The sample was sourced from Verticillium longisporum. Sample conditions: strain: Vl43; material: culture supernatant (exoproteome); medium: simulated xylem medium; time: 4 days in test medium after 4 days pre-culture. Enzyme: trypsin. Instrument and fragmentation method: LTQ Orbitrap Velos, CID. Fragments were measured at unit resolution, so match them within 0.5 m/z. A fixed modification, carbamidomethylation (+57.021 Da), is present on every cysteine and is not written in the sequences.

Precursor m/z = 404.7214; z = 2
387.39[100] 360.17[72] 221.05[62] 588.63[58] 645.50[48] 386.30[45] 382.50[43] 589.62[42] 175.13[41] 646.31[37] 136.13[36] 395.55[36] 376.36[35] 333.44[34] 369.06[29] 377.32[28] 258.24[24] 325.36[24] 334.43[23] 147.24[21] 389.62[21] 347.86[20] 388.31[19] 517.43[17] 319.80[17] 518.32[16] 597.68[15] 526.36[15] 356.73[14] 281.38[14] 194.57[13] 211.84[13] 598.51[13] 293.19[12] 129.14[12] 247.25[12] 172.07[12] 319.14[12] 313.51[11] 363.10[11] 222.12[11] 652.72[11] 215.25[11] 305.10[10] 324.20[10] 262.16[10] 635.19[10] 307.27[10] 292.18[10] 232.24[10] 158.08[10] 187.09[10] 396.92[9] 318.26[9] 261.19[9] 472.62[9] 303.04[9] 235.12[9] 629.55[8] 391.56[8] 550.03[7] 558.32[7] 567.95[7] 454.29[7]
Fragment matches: [(147.24, "y1+ +K"), (333.44, "y2+ +W"), (517.43, "y4+ +LA"), (588.63, "y5+ +A"), (645.50, "y6+ +G"), (221.05, "b2+ +YG"), (292.18, "b3+ +A"), (386.30, "y3-H2O+"), (395.55, "precursor-H2O++")]
Possible identities:
1. YGALAWK [probable, 90%]
Chemical formula: C40H57N9O9; Monoisotopic mass: 807.4279 Da; Precursor mass error: +0.4 ppm; Share of listed intensity explained: 24%; Bond coverage: 5 of 6; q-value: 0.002; Measured neutral mass: 807.428 Da